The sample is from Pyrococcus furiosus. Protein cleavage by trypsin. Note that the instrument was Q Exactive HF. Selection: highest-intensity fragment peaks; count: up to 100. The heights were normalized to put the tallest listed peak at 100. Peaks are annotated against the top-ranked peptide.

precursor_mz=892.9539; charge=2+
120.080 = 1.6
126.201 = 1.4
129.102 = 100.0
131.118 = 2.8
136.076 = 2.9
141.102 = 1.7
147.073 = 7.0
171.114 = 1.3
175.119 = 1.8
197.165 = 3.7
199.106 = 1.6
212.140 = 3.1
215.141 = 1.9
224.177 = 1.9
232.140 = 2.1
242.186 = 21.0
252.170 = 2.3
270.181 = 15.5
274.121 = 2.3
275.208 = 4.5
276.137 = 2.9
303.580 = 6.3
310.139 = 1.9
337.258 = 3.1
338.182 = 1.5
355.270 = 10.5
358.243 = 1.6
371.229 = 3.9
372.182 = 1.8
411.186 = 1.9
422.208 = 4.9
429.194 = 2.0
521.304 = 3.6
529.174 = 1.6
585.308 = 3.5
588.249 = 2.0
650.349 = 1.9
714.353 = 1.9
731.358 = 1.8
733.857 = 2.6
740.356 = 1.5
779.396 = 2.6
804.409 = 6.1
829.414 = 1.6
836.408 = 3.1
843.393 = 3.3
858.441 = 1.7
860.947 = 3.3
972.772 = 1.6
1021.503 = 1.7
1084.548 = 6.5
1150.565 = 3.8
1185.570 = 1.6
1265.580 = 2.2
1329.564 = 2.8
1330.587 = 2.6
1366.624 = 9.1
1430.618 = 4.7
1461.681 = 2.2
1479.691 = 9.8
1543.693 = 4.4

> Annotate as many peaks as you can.
m/z 275.208: y2
m/z 585.308: y4
m/z 714.353: y5
m/z 843.393: y6
m/z 1329.564: y10
m/z 1430.618: y11
m/z 1543.693: y12
m/z 836.408: y13(2+)
m/z 242.186: b2
m/z 355.270: b3
m/z 129.102: y1-H2O
m/z 358.243: y3-CH4SO
m/z 521.304: y4-CH4SO
m/z 650.349: y5-CH4SO
m/z 779.396: y6-CH4SO
m/z 1150.565: y9-CH4SO
m/z 1265.580: y10-CH4SO
m/z 804.409: y13-CH4SO(2+)
m/z 224.177: b2-H2O
m/z 337.258: b3-H2O
m/z 860.947: prec-CH4SO(2+)
m/z 136.076: Y immonium

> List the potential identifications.
IKLTDEEIEEYM(+15.99)KK
Probability: 0.99

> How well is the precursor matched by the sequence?
From the calculated m/z, 892.9530, an error of +1.1 ppm follows.

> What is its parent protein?
DNA-directed RNA polymerase subunit Rpo1N (rpoA1, A0A5C0XPL7), residues 106 to 119; the same sequence is also encoded elsewhere (other genes: 1).

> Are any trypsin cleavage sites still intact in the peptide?
Count: 2. Location: after K2 and K13.

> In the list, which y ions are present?
y2, y4, y5, y6, y10, y11, y12 and y13.